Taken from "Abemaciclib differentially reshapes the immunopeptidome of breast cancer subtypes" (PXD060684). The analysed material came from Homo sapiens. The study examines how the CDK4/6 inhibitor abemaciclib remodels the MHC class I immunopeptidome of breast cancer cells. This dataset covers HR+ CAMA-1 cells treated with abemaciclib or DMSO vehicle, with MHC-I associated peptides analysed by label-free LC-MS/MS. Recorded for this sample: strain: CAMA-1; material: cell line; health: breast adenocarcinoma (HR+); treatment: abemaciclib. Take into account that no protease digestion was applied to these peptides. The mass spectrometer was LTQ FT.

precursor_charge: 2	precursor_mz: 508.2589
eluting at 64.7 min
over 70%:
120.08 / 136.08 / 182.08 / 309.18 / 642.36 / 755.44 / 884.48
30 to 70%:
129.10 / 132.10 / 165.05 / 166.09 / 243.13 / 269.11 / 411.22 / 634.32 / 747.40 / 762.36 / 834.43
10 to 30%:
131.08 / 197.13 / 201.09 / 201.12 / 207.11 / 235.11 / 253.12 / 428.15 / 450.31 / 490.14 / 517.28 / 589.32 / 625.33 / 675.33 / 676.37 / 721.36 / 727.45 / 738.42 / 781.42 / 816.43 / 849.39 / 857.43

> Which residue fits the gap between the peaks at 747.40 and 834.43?
Subtraction gives 87.03, which matches the residue mass of serine (S) (87.03).

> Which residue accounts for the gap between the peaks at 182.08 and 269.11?
Spacing 87.03 -> serine (S), residue mass 87.03.

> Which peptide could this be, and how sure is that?
ASFKAELSY, very high, 99%

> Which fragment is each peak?
- F immonium, 120.08
- a2, 131.08
- Y immonium, 136.08
- y1, 182.08
- y2, 269.11
- b6, 634.32
- b7, 747.40
- b8-H2O, 816.43
- b8, 834.43
- y7, 857.43
Likely also present: KLNATNIEL (2+), giving y1 132.10, y5 589.32, b6 642.36, b7 755.44, b8 884.48